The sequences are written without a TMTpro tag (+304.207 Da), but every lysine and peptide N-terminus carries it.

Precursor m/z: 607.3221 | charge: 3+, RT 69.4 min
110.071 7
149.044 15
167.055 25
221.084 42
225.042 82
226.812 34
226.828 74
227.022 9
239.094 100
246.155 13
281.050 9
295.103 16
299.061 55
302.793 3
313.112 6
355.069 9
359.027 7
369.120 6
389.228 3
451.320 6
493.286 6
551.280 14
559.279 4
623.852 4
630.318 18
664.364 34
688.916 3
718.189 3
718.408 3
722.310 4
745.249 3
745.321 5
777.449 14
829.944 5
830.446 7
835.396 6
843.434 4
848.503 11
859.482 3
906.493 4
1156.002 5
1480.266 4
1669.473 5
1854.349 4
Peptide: MN(deam)IIEANVATPDAR
Assignment confidence: 95%
Also possible: none
Molecular formula: C71[13C]7H131N19[15N]2O26S | Precursor error: -1.4 ppm | Matched intensity: 15% | Cleavages seen: 8 of 13 | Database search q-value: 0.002 | Measured neutral mass: 1818.944 Da | Order not shown by the fragments: M1-N2, N7-V8, T10-D12, A13-R14
Peak labels: y2 = 246.16; b2 = 551.28; y5 = 559.28; y6 = 630.32; b3 = 664.36; b4 = 777.45; y8 = 843.43; b5 = 906.49

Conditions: Proteins were subjected to digestion with trypsin. MS/MS acquired on Orbitrap Fusion Lumos.